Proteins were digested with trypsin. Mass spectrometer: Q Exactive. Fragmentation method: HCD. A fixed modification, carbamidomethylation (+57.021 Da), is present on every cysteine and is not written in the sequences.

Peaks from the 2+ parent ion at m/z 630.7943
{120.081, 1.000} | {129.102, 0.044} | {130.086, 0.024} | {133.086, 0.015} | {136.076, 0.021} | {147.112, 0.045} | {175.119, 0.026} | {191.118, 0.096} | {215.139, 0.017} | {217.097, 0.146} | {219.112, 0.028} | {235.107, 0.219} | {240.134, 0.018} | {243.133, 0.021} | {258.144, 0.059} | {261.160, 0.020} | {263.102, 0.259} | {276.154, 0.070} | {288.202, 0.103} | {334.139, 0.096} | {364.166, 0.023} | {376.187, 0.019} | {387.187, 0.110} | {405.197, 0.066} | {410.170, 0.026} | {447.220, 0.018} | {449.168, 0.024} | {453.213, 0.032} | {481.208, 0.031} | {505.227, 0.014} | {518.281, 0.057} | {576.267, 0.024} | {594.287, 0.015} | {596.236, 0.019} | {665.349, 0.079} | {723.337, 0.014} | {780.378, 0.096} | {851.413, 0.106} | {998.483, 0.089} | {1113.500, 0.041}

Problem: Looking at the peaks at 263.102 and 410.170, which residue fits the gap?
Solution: The match is phenylalanine (F): gap 147.068, residue mass 147.068.

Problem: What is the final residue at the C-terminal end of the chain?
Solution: Lysine, i.e. K.

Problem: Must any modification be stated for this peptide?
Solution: Modifications to report: none.

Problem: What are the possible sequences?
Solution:
1. FDFADFIEEK - confident, 99%

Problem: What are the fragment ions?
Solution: 147.112 [y1+], 276.154 [y2+], 405.197 [y3+], 518.281 [y4+], 665.349 [y5+], 780.378 [y6+], 851.413 [y7+], 998.483 [y8+], 1113.500 [y9+], 263.102 [b2+], 410.170 [b3+], 481.208 [b4+], 596.236 [b5+], 129.102 [y1-H2O+], 130.086 [y1-NH3+], 258.144 [y2-H2O+], 387.187 [y3-H2O+], 235.107 [a2+], 453.213 [a4+], 191.118 [internal-FA-CO], 215.139 [internal-IE-CO], 219.112 [internal-FA], 243.133 [internal-IE], 261.160 [internal-FI], 334.139 [internal-DFA], 376.187 [internal-DFI], 447.220 [internal-ADFI], 449.168 [internal-DFAD], 505.227 [internal-DFIE], 120.081 [immonium F]

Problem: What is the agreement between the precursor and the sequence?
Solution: The calculated m/z comes out at 630.7928, for an error of +2.4 ppm.

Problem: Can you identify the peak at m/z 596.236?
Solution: m/z 596.236 is due to b5+, that is, the first 5 residues (FDFAD), charge 1+.

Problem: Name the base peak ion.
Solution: It is immonium F at m/z 120.081: the immonium ion of phenylalanine.

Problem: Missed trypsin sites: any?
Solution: None.